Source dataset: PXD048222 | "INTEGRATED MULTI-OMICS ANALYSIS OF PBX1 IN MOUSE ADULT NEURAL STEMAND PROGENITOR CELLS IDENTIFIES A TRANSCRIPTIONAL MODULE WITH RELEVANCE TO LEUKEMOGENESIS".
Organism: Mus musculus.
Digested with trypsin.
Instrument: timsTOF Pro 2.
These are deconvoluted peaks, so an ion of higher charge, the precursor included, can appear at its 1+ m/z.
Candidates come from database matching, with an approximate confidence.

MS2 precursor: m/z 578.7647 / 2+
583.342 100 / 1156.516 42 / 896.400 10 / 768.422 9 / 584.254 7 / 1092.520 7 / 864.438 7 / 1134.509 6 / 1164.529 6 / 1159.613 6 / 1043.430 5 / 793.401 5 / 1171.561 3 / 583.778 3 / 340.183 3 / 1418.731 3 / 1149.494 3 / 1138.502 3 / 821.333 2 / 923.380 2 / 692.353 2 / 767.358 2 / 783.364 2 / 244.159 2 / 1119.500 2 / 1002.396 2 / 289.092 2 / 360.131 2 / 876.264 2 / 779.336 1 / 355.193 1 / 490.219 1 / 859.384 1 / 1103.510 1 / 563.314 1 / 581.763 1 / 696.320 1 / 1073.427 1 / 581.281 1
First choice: LM(ox)EAM(ox)SEVKS (high)
Molecular formula: C46H81N11O19S2 | Calculated monoisotopic mass: 1155.5152 Da | Bond coverage: 5 of 9 | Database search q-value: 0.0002 | Protein match: Vacuolar protein sorting-associated protein 33B (Vps33b, P59016) | Position in protein: 608-617 | Protein's organism: Mus musculus | Order not shown by the fragments: M5-V8, K9-S10
Fragment matches:
1156.516  p
896.400  y8
1043.430  y9
923.380  b8
767.358  y7
859.384  b8-CH4SO
696.320  y6